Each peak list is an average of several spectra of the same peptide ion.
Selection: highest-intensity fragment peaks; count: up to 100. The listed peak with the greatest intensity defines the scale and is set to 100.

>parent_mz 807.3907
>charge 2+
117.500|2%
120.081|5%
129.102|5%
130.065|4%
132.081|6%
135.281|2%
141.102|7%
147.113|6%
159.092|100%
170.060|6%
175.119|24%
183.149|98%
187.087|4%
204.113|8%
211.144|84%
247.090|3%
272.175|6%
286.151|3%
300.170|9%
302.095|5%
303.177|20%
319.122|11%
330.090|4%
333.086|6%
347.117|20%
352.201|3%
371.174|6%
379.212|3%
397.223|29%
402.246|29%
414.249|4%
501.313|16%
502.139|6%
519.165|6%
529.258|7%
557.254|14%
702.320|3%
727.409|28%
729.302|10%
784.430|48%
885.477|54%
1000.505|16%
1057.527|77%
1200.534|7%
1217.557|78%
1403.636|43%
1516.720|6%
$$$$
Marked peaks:
175.119 y1 +R
303.177 y2 +Q
402.246 y3 +V
501.313 y4 +V
727.409 y6 +PE
784.430 y7 +G
885.477 y8 +T
1000.505 y9 +D
1057.527 y10 +G
1217.557 y11 +C(cam)
1403.636 y12 +W
702.320 y12 2+
1516.720 y13 +L
211.144 b2 +PL
397.223 b3 +W
557.254 b4 +C(cam)
729.302 b6 +GD
286.151 y2-NH3
1200.534 y11-NH3
379.212 b3-H2O
183.149 a2
529.258 a4
272.175 int LW-CO
300.170 int LW
319.122 int WC(cam)-CO
333.086 int C(cam)GD
347.117 int WC(cam)
519.165 int WC(cam)GD
159.092 Imm-W
Best hit: PLWC(cam)GDTGPEVVQR (0.99)
Chemical formula: C70H108N20O22S
Share of listed intensity explained: 91%
Backbone bonds with an ion: 12 of 13
Order not fixed by the main ion series: P9-E10

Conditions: The analysed material came from Escherichia coli. Fragmentation mode: HCD.